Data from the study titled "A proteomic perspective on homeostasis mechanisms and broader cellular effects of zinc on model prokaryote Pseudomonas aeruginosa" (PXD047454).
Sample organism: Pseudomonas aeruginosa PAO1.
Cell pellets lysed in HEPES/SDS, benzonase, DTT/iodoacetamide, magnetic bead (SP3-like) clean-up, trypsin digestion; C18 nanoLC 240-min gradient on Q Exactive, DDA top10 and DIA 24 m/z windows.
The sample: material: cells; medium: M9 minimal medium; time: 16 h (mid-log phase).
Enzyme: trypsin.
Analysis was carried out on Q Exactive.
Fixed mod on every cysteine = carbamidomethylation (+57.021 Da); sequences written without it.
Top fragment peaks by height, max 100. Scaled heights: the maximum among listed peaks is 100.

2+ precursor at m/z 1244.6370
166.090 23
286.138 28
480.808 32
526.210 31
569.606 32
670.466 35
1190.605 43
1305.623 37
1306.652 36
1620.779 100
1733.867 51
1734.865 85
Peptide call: QDIGEVLIDSIDAQEEALNFIR
Probability correct: 60%
Other contenders: anything else [40%]
Labelled peaks: 286.138 DIG internal, 526.210 b5-NH3, 1190.605 y10, 1305.623 y11, 1620.779 y14, 1733.867 y15, 1734.865 y15 13C